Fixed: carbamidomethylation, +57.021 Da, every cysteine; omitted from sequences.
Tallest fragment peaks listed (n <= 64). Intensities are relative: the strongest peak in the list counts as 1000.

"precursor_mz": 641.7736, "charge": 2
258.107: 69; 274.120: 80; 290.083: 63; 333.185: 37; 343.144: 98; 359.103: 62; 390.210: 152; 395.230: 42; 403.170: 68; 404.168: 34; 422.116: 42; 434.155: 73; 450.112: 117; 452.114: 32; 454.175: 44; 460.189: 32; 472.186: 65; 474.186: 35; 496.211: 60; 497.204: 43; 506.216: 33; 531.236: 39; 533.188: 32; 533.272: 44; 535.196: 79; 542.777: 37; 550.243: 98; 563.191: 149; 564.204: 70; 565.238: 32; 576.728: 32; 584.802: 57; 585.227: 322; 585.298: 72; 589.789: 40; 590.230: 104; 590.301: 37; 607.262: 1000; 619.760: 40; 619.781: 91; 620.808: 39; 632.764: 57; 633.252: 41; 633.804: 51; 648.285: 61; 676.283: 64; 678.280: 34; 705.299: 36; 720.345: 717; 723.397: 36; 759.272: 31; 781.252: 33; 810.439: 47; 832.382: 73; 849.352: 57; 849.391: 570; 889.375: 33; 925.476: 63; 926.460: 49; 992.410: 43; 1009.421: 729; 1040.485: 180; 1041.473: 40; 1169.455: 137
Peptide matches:
1. LCCELGCGTGR [50%]
2. ICCELGCGTGR [50%]
I/L variants: identical fragment masses.
Ions assigned (first sequence): 607.262 = y6 | 1009.421 = y9 | 720.345 = y7 | 849.391 = y8 | 585.227 = y10^2+ | 390.210 = y4 | 563.191 = b4 | 1169.455 = y10 | 450.112 = internal-CCE | 590.230 = y6-17 | 550.243 = y5 | 274.120 = b2 | 434.155 = b3 | 676.283 = b5 | 290.083 = internal-CE | 648.285 = a5 | 496.211 = y9-18^2+ | 632.764 = prec-18^2+ | 992.410 = y9-17 | 633.252 = prec-17^2+ | 333.185 = y3 | 460.189 = internal-CELG

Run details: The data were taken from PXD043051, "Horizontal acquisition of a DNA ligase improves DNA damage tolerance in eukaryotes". Origin (species): Adineta vaga. Sample details: material: whole animal soluble protein extract. The peptides come from proteins digested with trypsin. The spectra were recorded on timsTOF Pro.